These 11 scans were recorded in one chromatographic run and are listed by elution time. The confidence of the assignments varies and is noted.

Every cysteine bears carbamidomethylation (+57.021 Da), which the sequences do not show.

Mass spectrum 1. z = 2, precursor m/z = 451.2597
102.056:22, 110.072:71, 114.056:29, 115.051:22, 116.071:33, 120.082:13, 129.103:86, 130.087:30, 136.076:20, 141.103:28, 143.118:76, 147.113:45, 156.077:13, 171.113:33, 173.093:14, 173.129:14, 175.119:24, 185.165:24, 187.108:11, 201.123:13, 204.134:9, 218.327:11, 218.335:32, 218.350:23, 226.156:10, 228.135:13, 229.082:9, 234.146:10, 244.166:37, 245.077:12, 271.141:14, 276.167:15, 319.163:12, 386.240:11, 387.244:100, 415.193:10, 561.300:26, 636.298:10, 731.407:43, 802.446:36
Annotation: no assignments
Best candidate: unassigned

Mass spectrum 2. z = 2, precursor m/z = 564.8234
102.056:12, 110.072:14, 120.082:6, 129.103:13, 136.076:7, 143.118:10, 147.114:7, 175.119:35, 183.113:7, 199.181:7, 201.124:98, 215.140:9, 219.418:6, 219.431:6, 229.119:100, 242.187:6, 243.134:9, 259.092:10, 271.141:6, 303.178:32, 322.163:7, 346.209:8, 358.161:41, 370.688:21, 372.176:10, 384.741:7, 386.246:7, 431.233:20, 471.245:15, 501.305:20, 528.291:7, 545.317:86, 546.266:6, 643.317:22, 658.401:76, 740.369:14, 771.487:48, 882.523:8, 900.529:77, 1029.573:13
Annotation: {"102.056": "imm(E)", "175.119": "y1", "201.124": "a2", "215.140": "internal EL-CO", "229.119": "b2", "243.134": "internal EL", "259.092": "internal EE", "303.178": "y2", "358.161": "b3", "372.176": "internal EEL", "386.246": "y5 2+", "471.245": "b4", "528.291": "y3-NH3", "545.317": "y3", "658.401": "y4", "771.487": "y5", "882.523": "y6-H2O", "900.529": "y6", "1029.573": "y7"}
Best candidate: VEELIK(+114.04)QR (high)

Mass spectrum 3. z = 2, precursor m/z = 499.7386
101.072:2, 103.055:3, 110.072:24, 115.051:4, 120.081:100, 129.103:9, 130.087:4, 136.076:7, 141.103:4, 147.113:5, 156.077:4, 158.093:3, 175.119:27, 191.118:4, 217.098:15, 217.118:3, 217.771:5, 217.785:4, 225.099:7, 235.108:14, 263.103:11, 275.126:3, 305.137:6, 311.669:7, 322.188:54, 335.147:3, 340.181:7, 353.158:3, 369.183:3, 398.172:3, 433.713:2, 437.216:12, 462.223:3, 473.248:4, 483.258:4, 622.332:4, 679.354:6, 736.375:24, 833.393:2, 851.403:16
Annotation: {"120.081": "imm(F)", "158.093": "y1-NH3", "175.119": "y1", "235.108": "a2", "263.103": "b2", "322.188": "y2", "340.181": "y4 2+", "437.216": "y3", "679.354": "y4", "736.375": "y5", "833.393": "y6-H2O", "851.403": "y6"}
Best candidate: FDGK(+114.04)DFR (fairly high)

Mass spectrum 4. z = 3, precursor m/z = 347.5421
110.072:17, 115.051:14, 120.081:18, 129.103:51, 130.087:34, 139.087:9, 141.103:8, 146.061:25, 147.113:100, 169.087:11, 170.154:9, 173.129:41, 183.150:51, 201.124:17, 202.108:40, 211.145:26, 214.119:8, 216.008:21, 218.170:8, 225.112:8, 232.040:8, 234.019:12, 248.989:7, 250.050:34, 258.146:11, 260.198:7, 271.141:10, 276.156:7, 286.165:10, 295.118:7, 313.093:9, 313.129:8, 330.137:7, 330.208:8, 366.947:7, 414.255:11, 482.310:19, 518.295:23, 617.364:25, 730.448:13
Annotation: no assignments
Best candidate: none found

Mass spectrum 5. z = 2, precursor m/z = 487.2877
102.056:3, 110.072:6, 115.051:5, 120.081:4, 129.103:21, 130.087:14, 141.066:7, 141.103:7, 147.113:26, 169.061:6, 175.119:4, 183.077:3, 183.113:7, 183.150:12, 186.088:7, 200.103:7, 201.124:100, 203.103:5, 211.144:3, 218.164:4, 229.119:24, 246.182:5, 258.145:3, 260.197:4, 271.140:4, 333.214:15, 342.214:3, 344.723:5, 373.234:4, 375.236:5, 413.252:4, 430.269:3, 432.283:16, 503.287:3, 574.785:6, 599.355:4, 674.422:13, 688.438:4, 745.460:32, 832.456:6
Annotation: {"129.103": "y1-H2O", "130.087": "y1-NH3", "147.113": "y1", "201.124": "a2", "229.119": "b2", "246.182": "y2", "333.214": "y3", "342.214": "internal K(+114.04)V", "373.234": "y6 2+", "413.252": "internal AK(+114.04)V", "432.283": "y4", "674.422": "y5", "745.460": "y6"}
Best candidate: DLAK(+114.04)VSVK (high)

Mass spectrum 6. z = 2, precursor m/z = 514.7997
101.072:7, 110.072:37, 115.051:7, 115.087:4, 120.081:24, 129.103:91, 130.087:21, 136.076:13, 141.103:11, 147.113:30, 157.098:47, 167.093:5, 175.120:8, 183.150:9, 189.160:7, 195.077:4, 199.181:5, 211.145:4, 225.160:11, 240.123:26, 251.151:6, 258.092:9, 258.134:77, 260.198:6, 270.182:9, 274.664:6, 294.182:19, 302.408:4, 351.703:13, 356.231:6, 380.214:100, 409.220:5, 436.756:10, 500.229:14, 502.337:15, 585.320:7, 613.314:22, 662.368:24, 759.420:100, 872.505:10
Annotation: {"129.103": "a2", "130.087": "y1-NH3", "147.113": "y1", "157.098": "b2", "183.150": "internal LP-CO", "211.145": "internal LP", "258.092": "internal PC", "260.198": "y2", "270.182": "b3", "356.231": "internal K(+114.04)L", "380.214": "y5 2+", "436.756": "y6 2+", "500.229": "internal PCK(+114.04)", "502.337": "y3", "613.314": "internal LPCK(+114.04)", "662.368": "y4", "759.420": "y5", "872.505": "y6"}
Best candidate: GVLPCK(+114.04)LK (fairly high)

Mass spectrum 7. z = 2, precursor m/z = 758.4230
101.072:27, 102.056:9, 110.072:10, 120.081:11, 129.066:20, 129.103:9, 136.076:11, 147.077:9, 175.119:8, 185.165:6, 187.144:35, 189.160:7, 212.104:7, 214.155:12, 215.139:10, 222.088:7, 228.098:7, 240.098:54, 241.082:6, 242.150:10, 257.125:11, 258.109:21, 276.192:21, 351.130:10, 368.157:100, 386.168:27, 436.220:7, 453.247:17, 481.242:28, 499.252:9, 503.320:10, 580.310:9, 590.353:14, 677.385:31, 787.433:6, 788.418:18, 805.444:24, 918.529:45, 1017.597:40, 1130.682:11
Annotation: no assignments
Best candidate: unidentified

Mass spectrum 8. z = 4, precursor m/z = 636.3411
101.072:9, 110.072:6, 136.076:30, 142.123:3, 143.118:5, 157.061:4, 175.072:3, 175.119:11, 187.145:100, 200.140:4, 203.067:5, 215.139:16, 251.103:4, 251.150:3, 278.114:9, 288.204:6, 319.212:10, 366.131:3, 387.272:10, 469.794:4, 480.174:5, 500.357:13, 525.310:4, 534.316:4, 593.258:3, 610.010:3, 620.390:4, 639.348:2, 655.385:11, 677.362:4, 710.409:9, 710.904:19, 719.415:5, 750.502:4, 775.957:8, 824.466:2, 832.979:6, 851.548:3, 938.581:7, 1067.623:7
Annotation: no assignments
Best candidate: not identified

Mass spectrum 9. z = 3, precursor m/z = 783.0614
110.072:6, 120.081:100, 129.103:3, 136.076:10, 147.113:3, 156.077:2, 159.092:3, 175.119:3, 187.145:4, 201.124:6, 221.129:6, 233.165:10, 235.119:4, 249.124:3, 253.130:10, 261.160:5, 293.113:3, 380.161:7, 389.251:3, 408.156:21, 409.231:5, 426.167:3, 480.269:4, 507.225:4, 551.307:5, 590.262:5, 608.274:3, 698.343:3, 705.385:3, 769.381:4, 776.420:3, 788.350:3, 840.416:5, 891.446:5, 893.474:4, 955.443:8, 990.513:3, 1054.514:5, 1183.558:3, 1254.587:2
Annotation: {"120.081": "imm(F)", "129.103": "y1-H2O", "136.076": "imm(Y)", "147.113": "y1", "233.165": "a2", "261.160": "b2", "293.113": "internal YE", "389.251": "y2", "893.474": "y6"}
Best candidate: FLYEELGLDSTSVFEDLK(+114.04)K (low)

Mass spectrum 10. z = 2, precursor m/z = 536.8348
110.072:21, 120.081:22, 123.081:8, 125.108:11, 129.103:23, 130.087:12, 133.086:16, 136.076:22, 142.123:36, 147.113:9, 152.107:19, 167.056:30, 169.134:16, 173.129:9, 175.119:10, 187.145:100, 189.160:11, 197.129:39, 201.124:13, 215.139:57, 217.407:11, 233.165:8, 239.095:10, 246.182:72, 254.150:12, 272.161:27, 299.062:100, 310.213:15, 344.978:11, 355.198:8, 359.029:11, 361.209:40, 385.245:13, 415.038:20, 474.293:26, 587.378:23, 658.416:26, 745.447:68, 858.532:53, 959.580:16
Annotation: no assignments
Best candidate: no confident match

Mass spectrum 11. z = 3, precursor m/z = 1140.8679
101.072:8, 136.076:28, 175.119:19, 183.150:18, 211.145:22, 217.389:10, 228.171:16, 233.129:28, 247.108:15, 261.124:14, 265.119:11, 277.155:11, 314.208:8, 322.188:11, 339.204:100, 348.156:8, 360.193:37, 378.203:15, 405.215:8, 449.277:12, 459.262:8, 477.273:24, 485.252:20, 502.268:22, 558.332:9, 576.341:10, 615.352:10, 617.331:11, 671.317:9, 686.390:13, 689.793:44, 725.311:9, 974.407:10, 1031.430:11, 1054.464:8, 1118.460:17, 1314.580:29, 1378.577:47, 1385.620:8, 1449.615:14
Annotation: no assignments
Best candidate: not identified

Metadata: Sample from Homo sapiens. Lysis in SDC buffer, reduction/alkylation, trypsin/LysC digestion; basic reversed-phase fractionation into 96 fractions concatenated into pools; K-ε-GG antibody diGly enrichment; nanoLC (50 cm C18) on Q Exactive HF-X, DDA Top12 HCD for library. Recorded for this sample: strain: U2OS; material: cells; treatment: MG132 (proteasome inhibitor); dose: 10 µM; time: 4 h; medium: DMEM with 10% fetal bovine serum; extract: diGly (K-ε-GG) antibody enrichment; fraction: pool P2. For digestion, trypsin was used. Fragmentation by HCD.